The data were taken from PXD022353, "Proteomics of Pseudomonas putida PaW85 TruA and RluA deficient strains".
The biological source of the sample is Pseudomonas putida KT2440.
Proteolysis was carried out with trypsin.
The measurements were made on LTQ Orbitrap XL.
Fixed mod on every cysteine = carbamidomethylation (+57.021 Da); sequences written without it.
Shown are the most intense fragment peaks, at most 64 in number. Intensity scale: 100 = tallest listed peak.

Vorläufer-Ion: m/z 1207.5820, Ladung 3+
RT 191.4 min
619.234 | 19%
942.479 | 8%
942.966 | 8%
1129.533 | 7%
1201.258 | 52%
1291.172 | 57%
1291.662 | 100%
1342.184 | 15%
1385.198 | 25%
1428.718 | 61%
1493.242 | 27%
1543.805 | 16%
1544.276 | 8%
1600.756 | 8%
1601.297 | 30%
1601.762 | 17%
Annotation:
942.479 y16 2+
1129.533 y19 2+
1291.172 y22 2+
1385.198 y24 2+
1428.718 y25 2+
1600.756 y28 2+
619.234 b5-NH3
1201.258 precursor-H2O 3+
1291.662 y22 2+ M+1
Proposed peptides:
1. QYQDTQSSTPLLCLTPTRYDISCQSVYGPLK as its M+1 isotope - 0.40
2. QYQDTQ[Deamidated]SSTPLLCLTPTRYDISCQSVYGPLK - 0.10
3. QYQDTQSSTPLLCLTPTRYDISCQ[Deamidated]SVYGPLK - 0.05
Neutral mass: 3619.724 Da (M+1 peak)